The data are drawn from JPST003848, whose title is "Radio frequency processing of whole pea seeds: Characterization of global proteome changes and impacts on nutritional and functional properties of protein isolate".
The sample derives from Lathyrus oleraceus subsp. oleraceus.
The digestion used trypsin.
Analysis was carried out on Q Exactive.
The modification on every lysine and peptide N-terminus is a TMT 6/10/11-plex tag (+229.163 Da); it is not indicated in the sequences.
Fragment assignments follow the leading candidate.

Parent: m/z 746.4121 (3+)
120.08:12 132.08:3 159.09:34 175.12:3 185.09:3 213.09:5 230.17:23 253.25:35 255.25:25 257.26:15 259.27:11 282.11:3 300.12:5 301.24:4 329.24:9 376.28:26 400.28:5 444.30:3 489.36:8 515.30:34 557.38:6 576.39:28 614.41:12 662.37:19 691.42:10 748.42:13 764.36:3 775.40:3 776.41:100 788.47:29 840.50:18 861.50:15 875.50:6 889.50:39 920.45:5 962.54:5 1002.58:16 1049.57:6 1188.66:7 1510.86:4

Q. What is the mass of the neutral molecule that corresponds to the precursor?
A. The expression (m/z − 1.00728) × 3 evaluates to 2236.214 Da.

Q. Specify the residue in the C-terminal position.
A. It is lysine (K).

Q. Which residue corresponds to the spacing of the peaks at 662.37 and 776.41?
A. Subtraction gives 114.04, which matches the residue mass of asparagine (N) (114.04).

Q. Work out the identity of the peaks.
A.
mz,ion
376.28,y(1)
489.36,y(2)
576.39,y(3)
691.42,y(4)
788.47,y(5)
875.50,y(6)
962.54,y(7)
1049.57,y(8)
329.24,b(1)
400.28,b(2)
515.30,b(3)
662.37,b(4)
776.41,b(5)
889.50,b(6)
1002.58,b(7)
1188.66,b(8)
301.24,a(1)
748.42,a(5)
861.50,a(6)
185.09,internal SP
213.09,internal PD
282.11,internal SPD-H2O
300.12,internal SPD
120.08,immonium F
159.09,immonium W
230.17,cleaved tag

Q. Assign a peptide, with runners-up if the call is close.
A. VADFNIIWSSSPDSLK
Est. probability: 99%
Also possible: none close